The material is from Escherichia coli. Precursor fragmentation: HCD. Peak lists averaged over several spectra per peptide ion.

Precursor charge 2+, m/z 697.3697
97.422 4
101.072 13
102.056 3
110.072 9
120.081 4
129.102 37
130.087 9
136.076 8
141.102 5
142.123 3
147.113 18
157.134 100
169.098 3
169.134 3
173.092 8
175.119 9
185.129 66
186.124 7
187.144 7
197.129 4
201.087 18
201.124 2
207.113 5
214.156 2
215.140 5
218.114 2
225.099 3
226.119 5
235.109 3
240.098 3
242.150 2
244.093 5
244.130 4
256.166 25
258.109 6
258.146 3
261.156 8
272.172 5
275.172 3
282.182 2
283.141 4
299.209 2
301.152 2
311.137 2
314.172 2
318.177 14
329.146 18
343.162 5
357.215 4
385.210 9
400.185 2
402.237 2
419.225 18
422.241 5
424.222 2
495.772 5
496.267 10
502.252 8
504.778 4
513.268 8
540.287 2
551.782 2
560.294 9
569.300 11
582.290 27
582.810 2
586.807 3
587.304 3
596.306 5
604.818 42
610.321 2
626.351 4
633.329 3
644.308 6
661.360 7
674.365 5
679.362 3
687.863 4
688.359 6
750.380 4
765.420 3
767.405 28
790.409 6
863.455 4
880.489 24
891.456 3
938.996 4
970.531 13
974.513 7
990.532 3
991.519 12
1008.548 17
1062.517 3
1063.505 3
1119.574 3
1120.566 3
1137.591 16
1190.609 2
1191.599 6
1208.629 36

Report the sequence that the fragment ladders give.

Precursor m/z = 697.3697, charge = 2+, neutral mass = 1392.725 Da.

The y series goes from the C-terminus, and its starting value is water plus a proton (19.018):
y1 147.113: +128.095 = K
y2 261.156: +114.043 = N
y3 318.177: +57.021 = G
y4 419.225: +101.048 = T
y5 582.290: +163.065 = Y
Beyond the last y ion, up to the whole peptide (MH+): 811.44 = a stretch that the mass alone does not identify

With a proton (1.007) as the starting point, the b ladder from the N-terminus reads:
b2 185.129: +184.122 = possibly A + L/I
b3 256.166: +71.037 = A
b4 385.210: +129.044 = E
b5 513.268: +128.058 = Q
b6 626.351: +113.083 = L/I

Across the two ladders, b 626.351 to the complement of y 582.290: 186.10 = possibly W, or S + V

That gives {184.122}AEQL{186.10}YTGNK; these steps do not settle the rest. L stands for leucine or isoleucine, which have the same mass.

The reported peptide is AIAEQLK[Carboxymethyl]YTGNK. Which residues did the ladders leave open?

184.122 = AI (calculated 184.121)
186.10 = K[Carboxymethyl] (calculated 186.100)
The peptide's calculated mass is 1392.725 Da.

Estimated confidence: 0.99
Peak annotations:
147.113 y1+
261.156 y2+
318.177 y3+
419.225 y4+
582.290 y5+
185.129 b2+
256.166 b3+
385.210 b4+
513.268 b5+
626.351 b6+
129.102 y1-H2O+
130.087 y1-NH3+
244.130 y2-NH3+
301.152 y3-NH3+
750.380 y6-H2O+
863.455 y7-H2O+
991.519 y8-H2O+
496.267 y8-H2O++
1120.566 y9-H2O+
1191.599 y10-H2O+
596.306 y10-H2O++
157.134 a2+
357.215 a4+
688.359 precursor-H2O++
173.092 internal AE-CO
201.087 internal AE
214.156 internal QL-CO
240.098 internal EQ-H2O
242.150 internal QL
258.109 internal EQ
311.137 internal AEQ-H2O
314.172 internal IAE
329.146 internal AEQ
101.072 imm. Q
102.056 imm. E
136.076 imm. Y